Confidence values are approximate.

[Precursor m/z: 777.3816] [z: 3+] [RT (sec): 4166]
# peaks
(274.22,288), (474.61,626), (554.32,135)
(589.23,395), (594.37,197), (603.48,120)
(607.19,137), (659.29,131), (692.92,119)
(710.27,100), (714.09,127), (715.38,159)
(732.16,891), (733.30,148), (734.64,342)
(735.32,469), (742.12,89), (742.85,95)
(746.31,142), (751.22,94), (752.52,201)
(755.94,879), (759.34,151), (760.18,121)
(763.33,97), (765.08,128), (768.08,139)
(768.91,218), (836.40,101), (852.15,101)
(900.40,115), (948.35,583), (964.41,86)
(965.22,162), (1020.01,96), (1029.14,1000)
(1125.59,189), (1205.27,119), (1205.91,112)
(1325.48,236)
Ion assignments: 274.22 -> y3+ | 659.29 -> y6+ | 900.40 -> y8+ | 1125.59 -> y10+ | 732.16 -> b5+ | 603.48 -> b10++ | 836.40 -> b14++ | 965.22 -> b16++ | 1029.14 -> b17++ | 715.38 -> b5-NH3+ | 594.37 -> b10-H2O++ | 763.33 -> b13-H2O++ | 1020.01 -> b17-H2O++ | 733.30 -> b5+ iso1
First choice: (tmt)-SSQSLPSDSSPQLQQEQPTG
Reliability: 90%
Other possibilities: -
Modifications: a TMT 6/10/11-plex tag on the N-terminus; Molecular formula: C93[13C]4H157N26[15N]O39; Explained intensity: 38%; Backbone bonds with an ion: 6 of 19; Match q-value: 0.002; Neutral mass: 2329.123 Da; Residues the ladder does not order: S1-L5, P6-S10, P11-Q12, L13-Q14, Q15-E16, P18-G20

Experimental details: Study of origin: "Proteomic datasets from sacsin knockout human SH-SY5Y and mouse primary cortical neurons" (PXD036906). Source species: Mus musculus. Protease: trypsin. The data were collected using CID fragmentation. Fragment m/z values are accurate only to about 0.5.